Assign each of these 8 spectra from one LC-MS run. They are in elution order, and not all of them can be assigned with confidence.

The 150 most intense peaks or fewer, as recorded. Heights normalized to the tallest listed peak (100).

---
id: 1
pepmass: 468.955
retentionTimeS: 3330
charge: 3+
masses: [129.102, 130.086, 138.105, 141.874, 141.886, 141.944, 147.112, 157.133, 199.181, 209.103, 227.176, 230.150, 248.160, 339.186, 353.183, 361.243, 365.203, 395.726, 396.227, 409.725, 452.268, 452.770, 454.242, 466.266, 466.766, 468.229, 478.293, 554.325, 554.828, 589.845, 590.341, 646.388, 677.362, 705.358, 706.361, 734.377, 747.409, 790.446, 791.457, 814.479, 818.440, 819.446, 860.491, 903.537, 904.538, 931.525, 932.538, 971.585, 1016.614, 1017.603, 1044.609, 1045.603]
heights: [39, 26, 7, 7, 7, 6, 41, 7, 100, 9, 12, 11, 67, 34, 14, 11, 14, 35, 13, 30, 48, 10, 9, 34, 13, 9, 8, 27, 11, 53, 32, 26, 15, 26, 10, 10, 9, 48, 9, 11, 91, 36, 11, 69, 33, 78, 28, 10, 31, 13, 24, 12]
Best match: LLAH[+57.0215]RPWLITK
Match probability: 50%
Fragment ions: [(147.11, "y1 +K"), (248.16, "y2 +T"), (361.24, "y3 +I"), (554.33, "y8++"), (589.85, "y9++ +A"), (646.39, "y10++ +L"), (227.18, "b2 +LL"), (931.53, "b7"), (466.27, "b7++"), (1044.61, "b8 +L"), (129.10, "y1-H2O"), (130.09, "y1-NH3"), (230.15, "y2-H2O"), (199.18, "a2"), (1016.61, "a8"), (466.77, "b7++ isotope"), (554.83, "y8++ isotope"), (590.34, "y9++ isotope"), (1045.60, "b8 isotope")]

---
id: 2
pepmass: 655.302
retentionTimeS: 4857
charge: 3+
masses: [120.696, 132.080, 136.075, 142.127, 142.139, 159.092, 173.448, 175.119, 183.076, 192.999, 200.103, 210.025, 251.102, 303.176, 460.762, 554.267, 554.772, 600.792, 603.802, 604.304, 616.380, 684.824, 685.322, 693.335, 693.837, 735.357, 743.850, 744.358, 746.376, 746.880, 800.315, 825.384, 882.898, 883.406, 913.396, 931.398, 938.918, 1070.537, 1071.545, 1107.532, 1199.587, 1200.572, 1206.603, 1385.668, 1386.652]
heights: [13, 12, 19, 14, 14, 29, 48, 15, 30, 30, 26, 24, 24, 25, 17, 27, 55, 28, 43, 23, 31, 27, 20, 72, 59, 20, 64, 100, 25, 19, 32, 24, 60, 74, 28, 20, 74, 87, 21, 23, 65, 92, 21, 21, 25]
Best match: AQDYTWED[-18.0106]HGYSLIQR
Match probability: 80%
Fragment ions: [(175.12, "y1 +R"), (303.18, "y2 +Q"), (616.38, "y5 +SLI"), (1070.54, "y9"), (1199.59, "y10 +E"), (1385.67, "y11 +W"), (693.34, "y11++"), (743.85, "y12++ +T"), (825.38, "y13++ +Y"), (882.90, "y14++ +D"), (200.10, "b2 +AQ"), (684.82, "y11-NH3++"), (735.36, "y12-NH3++"), (183.08, "b2-NH3"), (251.10, "internal YS"), (136.08, "imm(Y)"), (159.09, "imm(W)"), (685.32, "y11-NH3++ isotope"), (693.84, "y11++ isotope"), (744.36, "y12++ isotope"), (883.41, "y14++ isotope"), (1071.55, "y9 isotope")]

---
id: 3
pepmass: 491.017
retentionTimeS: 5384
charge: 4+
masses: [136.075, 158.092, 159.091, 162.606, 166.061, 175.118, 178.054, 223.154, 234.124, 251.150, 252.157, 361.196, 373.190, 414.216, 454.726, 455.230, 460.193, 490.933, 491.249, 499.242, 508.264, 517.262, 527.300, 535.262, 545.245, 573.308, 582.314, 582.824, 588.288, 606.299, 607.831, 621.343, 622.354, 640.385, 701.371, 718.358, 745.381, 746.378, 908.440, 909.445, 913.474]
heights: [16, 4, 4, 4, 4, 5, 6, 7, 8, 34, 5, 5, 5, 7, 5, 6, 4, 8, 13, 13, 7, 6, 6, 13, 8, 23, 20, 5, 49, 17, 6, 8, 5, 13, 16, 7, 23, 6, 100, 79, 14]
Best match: none found

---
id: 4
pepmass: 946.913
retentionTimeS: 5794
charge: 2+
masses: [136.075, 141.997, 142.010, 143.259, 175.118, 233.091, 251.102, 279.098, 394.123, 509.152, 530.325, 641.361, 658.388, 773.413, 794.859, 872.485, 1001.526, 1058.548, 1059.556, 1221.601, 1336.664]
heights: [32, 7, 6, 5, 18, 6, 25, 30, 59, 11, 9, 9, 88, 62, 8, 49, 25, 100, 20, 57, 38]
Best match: YDDYDYGEVN[+0.9840]QLLER
Match probability: 98%
Calculated mass: 1891.8112 Da
Cleavages seen: 10 of 14
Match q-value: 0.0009
Order not shown by the fragments: Y1-D2, Y4-D5, L12-E14
Fragment ions: [(175.12, "y1 +R"), (530.33, "y4 +LLE"), (658.39, "y5 +Q"), (773.41, "y6 +N[+0.9840]"), (872.49, "y7 +V"), (1001.53, "y8 +E"), (1058.55, "y9 +G"), (1221.60, "y10 +Y"), (279.10, "b2 +YD"), (394.12, "b3 +D"), (641.36, "y5-NH3"), (251.10, "a2"), (509.15, "internal DDYD"), (136.08, "imm(Y)"), (1059.56, "y9 isotope")]

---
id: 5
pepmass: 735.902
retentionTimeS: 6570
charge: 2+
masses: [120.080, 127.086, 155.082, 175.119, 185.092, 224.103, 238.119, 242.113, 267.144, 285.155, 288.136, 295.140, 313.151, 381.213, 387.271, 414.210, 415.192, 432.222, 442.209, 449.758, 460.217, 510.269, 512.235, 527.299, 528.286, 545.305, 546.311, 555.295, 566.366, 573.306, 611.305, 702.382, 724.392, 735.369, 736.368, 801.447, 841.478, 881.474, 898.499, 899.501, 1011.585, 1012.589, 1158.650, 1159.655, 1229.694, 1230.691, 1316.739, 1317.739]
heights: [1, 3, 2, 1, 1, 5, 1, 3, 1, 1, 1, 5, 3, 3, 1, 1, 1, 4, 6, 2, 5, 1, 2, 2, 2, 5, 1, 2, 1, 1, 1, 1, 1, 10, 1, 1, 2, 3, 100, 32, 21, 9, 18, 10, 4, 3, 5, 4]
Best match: GPSAFIPVE[+57.0215]EVLR
Match probability: 35%
Alternative assignments: GPSAFIPVEE[+57.0215]VLR (35%)
Positional isomers that this scan does not fully resolve.
Fragment ions, taking the likeliest candidate: [(175.12, "y1 +R"), (387.27, "y3 +VL"), (702.38, "y5 +E[+57.0215]E"), (801.45, "y6 +V"), (898.50, "y7 +P"), (449.76, "y7++"), (1011.59, "y8 +I"), (1158.65, "y9 +F"), (1229.69, "y10 +A"), (1316.74, "y11 +S"), (155.08, "b2 +GP"), (242.11, "b3 +S"), (313.15, "b4 +A"), (460.22, "b5 +F"), (573.31, "b6 +I"), (881.47, "y7-NH3"), (224.10, "b3-H2O"), (295.14, "b4-H2O"), (442.21, "b5-H2O"), (555.30, "b6-H2O"), (127.09, "a2"), (285.16, "a4"), (432.22, "a5"), (545.31, "a6"), (185.09, "internal PS"), (512.24, "internal PVE[+57.0215]E"), (611.31, "internal PVE[+57.0215]EV"), (724.39, "internal PVE[+57.0215]EVL"), (120.08, "imm(F)"), (546.31, "a6 isotope"), (899.50, "y7 isotope"), (1012.59, "y8 isotope"), (1159.66, "y9 isotope"), (1230.69, "y10 isotope"), (1317.74, "y11 isotope")]

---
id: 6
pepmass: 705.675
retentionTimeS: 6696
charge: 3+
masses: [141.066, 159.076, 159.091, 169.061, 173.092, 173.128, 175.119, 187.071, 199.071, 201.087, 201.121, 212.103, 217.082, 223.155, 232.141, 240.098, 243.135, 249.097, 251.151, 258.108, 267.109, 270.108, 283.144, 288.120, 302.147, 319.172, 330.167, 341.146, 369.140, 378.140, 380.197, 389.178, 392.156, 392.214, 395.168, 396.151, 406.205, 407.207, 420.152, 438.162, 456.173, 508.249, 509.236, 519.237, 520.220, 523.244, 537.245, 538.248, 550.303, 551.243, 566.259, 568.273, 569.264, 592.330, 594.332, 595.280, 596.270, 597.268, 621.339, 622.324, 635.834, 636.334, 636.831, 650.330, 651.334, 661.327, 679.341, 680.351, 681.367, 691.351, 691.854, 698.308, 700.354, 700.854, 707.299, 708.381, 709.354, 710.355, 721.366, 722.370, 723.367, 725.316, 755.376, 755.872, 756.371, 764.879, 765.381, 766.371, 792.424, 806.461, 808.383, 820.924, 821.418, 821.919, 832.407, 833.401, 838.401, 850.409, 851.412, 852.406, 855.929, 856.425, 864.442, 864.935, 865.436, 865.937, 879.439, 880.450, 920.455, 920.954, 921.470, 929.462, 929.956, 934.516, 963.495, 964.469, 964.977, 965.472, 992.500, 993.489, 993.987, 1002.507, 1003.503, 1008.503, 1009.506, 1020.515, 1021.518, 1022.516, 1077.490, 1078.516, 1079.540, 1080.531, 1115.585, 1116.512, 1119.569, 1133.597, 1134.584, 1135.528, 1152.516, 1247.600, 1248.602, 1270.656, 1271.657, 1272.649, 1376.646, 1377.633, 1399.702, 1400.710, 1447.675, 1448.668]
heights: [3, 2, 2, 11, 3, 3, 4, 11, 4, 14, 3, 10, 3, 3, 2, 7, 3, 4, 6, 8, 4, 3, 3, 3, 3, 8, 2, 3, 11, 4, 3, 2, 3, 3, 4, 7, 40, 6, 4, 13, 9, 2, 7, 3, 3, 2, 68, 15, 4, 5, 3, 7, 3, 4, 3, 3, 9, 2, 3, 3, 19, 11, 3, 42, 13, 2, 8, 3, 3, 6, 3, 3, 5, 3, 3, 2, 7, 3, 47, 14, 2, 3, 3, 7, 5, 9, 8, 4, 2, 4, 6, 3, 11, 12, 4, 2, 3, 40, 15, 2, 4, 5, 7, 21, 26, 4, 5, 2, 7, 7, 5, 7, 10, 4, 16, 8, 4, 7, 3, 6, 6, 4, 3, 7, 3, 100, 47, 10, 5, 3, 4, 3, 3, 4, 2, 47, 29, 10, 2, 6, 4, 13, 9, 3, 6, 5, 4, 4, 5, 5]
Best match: EGAESLEQ[+0.9840]HLGLEALMSSGR
Match probability: 99%
Calculated mass: 2113.9950 Da
Cleavages seen: 19 of 19
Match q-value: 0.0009
Order not shown by the fragments: none
Fragment ions: [(175.12, "y1 +R"), (232.14, "y2 +G"), (319.17, "y3 +S"), (406.21, "y4 +S"), (537.25, "y5 +M"), (650.33, "y6 +L"), (721.37, "y7 +A"), (850.41, "y8 +E"), (963.50, "y9 +L"), (1020.52, "y10 +G"), (1133.60, "y11 +L"), (1270.66, "y12 +H"), (635.83, "y12++"), (1399.70, "y13 +Q[+0.9840]"), (700.35, "y13++"), (764.88, "y14++ +E"), (821.42, "y15++ +L"), (864.94, "y16++ +S"), (929.46, "y17++ +E"), (993.49, "y19++ +GA"), (187.07, "b2 +EG"), (258.11, "b3 +A"), (1152.52, "b11"), (302.15, "y3-NH3"), (389.18, "y4-NH3"), (519.24, "y5-H2O"), (520.22, "y5-NH3"), (1002.51, "y10-H2O"), (1115.59, "y11-H2O"), (691.35, "y13-H2O++"), (755.87, "y14-H2O++"), (855.93, "y16-H2O++"), (920.46, "y17-H2O++"), (169.06, "b2-H2O"), (240.10, "b3-H2O"), (369.14, "b4-H2O"), (456.17, "b5-H2O"), (1077.49, "b10-H2O"), (1247.60, "b12-H2O"), (1376.65, "b13-H2O"), (1447.68, "b14-H2O"), (159.08, "a2"), (173.09, "internal AE-CO"), (199.07, "internal ES-H2O"), (201.09, "internal AE"), (217.08, "internal ES"), (223.16, "internal HL-CO"), (243.14, "internal LE"), (251.15, "internal HL"), (267.11, "internal Q[+0.9840]H"), (270.11, "internal AES-H2O"), (288.12, "internal AES"), (330.17, "internal ESL"), (378.14, "internal EQ[+0.9840]H-H2O"), (396.15, "internal EQ[+0.9840]H"), (509.24, "internal LEQ[+0.9840]H"), (407.21, "y4 isotope"), (538.25, "y5 isotope"), (636.33, "y12++ isotope"), (636.83, "y12++ 2nd isotope"), (651.33, "y6 isotope"), (691.85, "y13-H2O++ isotope"), (700.85, "y13++ isotope"), (722.37, "y7 isotope"), (723.37, "y7 2nd isotope"), (756.37, "y14-H2O++ isotope"), (765.38, "y14++ isotope"), (821.92, "y15++ isotope"), (851.41, "y8 isotope"), (856.43, "y16-H2O++ isotope"), (865.44, "y16++ isotope"), (865.94, "y16++ 2nd isotope"), (920.95, "y17-H2O++ isotope"), (929.96, "y17++ isotope"), (993.99, "y19++ isotope"), (1003.50, "y10-H2O isotope"), (1021.52, "y10 isotope"), (1022.52, "y10 2nd isotope"), (1248.60, "b12-H2O isotope"), (1271.66, "y12 isotope"), (1400.71, "y13 isotope"), (1448.67, "b14-H2O isotope")]

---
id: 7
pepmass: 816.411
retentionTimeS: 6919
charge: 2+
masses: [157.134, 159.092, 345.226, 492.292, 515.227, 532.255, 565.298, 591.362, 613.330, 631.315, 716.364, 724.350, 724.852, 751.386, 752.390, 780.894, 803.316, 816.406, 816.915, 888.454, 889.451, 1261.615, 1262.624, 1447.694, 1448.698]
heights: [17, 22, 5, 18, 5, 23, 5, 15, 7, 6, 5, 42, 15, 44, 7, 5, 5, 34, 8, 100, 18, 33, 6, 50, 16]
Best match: AIWN[-17.0265]YIHC[+57.0215]VFGIR
Match probability: 70%
Fragment ions: [(345.23, "y3 +GIR"), (492.29, "y4 +F"), (591.36, "y5 +V"), (751.39, "y6 +C[+57.0215]"), (888.45, "y7 +H"), (1261.62, "y10 +N[-17.0265]YI"), (631.32, "y10++"), (1447.69, "y11 +W"), (724.35, "y11++"), (780.89, "y12++ +I"), (157.13, "a2"), (159.09, "imm(W)"), (724.85, "y11++ isotope"), (752.39, "y6 isotope"), (889.45, "y7 isotope"), (1262.62, "y10 isotope"), (1448.70, "y11 isotope")]

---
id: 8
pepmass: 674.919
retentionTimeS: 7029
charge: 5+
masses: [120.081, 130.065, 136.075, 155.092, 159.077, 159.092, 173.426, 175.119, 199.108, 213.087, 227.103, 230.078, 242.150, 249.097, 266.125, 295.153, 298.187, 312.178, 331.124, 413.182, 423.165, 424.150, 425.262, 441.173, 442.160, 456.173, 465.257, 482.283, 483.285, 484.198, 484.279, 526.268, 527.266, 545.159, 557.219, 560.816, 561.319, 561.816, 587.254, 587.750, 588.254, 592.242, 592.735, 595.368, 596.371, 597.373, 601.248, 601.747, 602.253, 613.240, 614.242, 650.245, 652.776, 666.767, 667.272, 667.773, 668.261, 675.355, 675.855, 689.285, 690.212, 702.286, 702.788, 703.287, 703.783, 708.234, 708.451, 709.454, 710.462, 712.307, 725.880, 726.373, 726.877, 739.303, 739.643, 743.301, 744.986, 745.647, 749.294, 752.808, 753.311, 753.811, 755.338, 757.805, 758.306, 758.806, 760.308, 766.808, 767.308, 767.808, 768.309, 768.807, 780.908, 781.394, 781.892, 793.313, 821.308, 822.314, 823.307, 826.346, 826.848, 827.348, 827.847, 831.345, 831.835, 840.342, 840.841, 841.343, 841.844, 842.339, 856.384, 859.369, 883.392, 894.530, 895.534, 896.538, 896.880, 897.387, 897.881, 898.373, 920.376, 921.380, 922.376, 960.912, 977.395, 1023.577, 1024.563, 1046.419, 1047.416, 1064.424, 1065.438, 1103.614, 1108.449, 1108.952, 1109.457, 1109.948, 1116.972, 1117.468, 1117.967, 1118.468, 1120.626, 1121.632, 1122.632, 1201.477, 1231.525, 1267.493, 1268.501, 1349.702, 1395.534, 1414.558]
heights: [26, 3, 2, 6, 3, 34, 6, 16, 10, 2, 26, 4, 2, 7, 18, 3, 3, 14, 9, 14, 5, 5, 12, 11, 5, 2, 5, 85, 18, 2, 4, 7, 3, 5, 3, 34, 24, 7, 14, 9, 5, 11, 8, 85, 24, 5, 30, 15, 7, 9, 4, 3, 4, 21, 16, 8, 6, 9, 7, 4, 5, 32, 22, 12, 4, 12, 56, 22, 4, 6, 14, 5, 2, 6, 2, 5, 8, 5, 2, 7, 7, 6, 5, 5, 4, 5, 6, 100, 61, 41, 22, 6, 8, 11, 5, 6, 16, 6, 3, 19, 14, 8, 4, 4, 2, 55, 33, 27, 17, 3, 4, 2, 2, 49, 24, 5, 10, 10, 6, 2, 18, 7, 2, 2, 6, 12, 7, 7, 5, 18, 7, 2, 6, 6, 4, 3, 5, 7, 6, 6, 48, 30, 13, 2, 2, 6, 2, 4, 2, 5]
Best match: no reliable match

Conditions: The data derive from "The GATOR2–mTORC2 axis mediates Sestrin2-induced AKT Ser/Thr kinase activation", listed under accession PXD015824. Material from Homo sapiens was analysed. Digestion was done with trypsin. MS2 spectra: HCD, acquired on Orbitrap Fusion.